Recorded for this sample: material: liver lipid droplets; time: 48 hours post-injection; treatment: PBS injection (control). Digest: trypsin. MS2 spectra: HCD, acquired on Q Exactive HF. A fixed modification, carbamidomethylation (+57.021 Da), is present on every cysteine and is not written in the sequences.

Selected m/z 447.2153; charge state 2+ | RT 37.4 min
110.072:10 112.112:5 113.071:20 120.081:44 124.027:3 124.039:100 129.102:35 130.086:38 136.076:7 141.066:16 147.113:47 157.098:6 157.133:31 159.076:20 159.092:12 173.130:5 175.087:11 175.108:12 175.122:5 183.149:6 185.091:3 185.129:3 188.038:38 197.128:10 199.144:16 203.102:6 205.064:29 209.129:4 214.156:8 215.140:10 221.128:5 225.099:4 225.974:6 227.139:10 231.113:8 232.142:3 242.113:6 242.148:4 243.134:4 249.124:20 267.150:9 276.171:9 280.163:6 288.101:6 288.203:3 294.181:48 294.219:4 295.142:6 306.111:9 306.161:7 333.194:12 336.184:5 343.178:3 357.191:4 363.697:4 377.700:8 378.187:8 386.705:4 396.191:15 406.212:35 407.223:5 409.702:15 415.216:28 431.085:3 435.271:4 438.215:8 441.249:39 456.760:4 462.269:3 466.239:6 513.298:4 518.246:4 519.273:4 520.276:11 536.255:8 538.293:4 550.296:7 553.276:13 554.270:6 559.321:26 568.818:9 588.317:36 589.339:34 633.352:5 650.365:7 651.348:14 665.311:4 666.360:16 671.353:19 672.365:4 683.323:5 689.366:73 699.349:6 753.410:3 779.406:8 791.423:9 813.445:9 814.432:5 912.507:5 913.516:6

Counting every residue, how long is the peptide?
The peptide is 7 residues long.

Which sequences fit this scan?
* GM[+15.9949]TFFFK: high

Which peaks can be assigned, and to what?
y1 = 147.113 | y2 = 294.181 | y3 = 441.249 | y4 = 588.317 | y5 = 689.366 | b2 = 205.064 | b3 = 306.111 | y1-18 = 129.102 | y1-17 = 130.086 | y2-18 = 276.171 | y5-18 = 671.353 | y5-18^2 = 336.184 | y6-18^2 = 409.702 | b2-64 = 141.066 | b3-64 = 242.113 | b3-18 = 288.101 | parent-64^2 = 415.216 | internal TFF = 396.191 | Imm-F = 120.081

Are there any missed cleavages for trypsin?
Missed cleavages: none.